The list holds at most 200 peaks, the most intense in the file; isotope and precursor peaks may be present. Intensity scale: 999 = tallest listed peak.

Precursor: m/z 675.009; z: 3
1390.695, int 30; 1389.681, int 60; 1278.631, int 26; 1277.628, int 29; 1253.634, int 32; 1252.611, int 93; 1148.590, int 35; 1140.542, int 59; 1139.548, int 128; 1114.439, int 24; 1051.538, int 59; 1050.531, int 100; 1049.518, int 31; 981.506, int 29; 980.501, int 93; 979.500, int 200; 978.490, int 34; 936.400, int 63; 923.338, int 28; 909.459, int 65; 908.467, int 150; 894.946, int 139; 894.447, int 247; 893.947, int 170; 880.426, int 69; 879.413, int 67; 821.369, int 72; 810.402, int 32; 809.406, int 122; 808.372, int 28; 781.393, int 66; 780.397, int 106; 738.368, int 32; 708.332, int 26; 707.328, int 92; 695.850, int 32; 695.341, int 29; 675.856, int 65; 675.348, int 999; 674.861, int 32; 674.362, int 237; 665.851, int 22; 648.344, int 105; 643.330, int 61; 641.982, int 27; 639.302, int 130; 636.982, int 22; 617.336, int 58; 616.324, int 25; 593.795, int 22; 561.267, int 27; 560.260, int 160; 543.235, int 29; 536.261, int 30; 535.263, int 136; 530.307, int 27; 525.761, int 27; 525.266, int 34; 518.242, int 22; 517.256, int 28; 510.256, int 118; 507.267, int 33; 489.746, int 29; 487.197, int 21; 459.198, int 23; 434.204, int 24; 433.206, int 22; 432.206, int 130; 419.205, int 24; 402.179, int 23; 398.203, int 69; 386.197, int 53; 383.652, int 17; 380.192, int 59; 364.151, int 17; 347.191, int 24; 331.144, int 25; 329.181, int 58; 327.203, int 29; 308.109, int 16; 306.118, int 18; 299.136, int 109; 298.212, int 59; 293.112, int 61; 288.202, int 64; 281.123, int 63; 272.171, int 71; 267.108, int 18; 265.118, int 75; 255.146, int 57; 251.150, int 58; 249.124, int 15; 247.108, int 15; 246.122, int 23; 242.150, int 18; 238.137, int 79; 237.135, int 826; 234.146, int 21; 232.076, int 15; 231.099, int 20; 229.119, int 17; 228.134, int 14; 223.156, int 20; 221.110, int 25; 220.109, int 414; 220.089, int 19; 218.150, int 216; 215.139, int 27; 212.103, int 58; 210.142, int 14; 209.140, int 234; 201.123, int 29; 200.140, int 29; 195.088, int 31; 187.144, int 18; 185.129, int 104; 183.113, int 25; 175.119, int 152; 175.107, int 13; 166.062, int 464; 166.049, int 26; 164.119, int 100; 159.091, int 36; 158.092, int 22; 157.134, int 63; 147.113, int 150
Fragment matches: 147.11: y1, 218.15: y2, 347.19: y3, 510.26: y4, 639.30: y5, 738.37: y6, 809.41: y7, 908.47: y8, 979.50: y9, 1139.55: y10, 1252.61: y11, 1389.68: y12, 695.34: y12++, 893.95: y16++, 641.98: y17+++, 237.14: b2, 535.26: b5, 386.20: b7++, 643.33: b12++, 200.14: y2-H2O, 201.12: y2-NH3, 329.18: y3-H2O, 517.26: b5-H2O, 518.24: b5-NH3, 616.32: b6-H2O, 894.45: b16-H2O++, 209.14: a2, 507.27: a5, 212.10: PN internal, 223.16: HI-CO internal, 229.12: VE internal, 232.08: C[Carbamidomethyl]A internal, 242.15: AVA internal, 251.15: HI internal, 265.12: EY-CO internal, 281.12: PNS-H2O internal, 293.11: EY internal, 299.14: PNS internal, 331.14: C[Carbamidomethyl]AV internal, 364.15: YEA internal, 398.20: PNSV internal, 402.18: C[Carbamidomethyl]AVA internal, 648.34: PNSVHI internal, 210.14: a2 13C, 238.14: b2 13C, 810.40: y7 13C, 894.95: b16-H2O++ 13C, 980.50: y9 13C, 981.51: y9 13C2, 1140.54: y10 13C, 1390.70: y12 13C
Hits:
1. VHPNSVHIC[Carbamidomethyl]AVAVEYEAK - 0.99
Mods: carbamidomethylation on C9 | Calculated monoisotopic mass: 2021.9993 Da | Share of listed intensity explained: 47% | Backbone bonds with an ion: 15 of 17 | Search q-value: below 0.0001 | Taxon: Mus musculus | Neutral mass: 2022.005 Da

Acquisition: The sample comes from Mus musculus. Experimental condition: strain: GAN-KP gastric cancer cells; material: extracellular vesicles from conditioned medium. Peptides were produced with trypsin as the protease. Mass spectrometer used: Q Exactive.